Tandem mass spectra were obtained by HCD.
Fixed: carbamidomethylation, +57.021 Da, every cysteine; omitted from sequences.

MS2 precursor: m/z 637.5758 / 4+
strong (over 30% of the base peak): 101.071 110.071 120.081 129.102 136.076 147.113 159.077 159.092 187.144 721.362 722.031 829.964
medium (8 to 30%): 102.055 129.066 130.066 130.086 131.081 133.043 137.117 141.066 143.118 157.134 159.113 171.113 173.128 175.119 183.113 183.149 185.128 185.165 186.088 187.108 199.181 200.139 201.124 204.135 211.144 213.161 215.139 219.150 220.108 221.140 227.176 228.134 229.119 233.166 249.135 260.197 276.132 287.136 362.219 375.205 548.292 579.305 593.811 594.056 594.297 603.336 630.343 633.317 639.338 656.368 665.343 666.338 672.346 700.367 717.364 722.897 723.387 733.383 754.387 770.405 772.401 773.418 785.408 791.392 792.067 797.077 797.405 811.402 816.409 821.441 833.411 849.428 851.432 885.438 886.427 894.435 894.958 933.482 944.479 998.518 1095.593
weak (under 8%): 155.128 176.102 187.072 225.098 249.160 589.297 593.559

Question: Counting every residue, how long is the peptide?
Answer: 22 residues long.

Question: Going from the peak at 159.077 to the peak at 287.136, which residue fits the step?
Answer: They sit 128.059 apart, and that matches glutamine (Q) (residue mass 128.059).

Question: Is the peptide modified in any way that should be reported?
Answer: Yes, record oxidation on M18.

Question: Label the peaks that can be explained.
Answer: 147.113 (y1 +K) | 260.197 (y2 +L) | 187.144 (y3^2+ +L) | 885.438 (y7) | 998.518 (y8 +L) | 548.292 (y9^2+ +P) | 665.343 (y11^2+ +PH) | 894.435 (y15^2+) | 672.346 (y17^3+ +QV) | 721.362 (y18^3+ +F) | 754.387 (y19^3+ +V) | 797.077 (y20^3+ +Q) | 159.077 (b2 +TG) | 287.136 (b3 +Q) | 129.102 (y1-H2O) | 130.086 (y1-NH3) | 821.441 (y7-CH4SO) | 141.066 (b2-H2O) | 131.081 (a2) | 633.317 (p-NH3^4+) | 375.205 (int. QVF) | 101.071 (immonium Q) | 110.071 (immonium H) | 120.081 (immonium F) | 136.076 (immonium Y) | 797.405 (y20^3+ 13C)

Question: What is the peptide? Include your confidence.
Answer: TGQVFQVSHSFPHPLYDM[Oxidation]SLLK, 0.99

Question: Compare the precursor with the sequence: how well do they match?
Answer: Since the calculated m/z is 637.5730, the error works out to +4.4 ppm.

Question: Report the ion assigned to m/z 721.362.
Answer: At m/z 721.362 the ion is y18^3+, which denotes the last 18 residues (FQVSHSFPHPLYDMSLLK), charge 3+.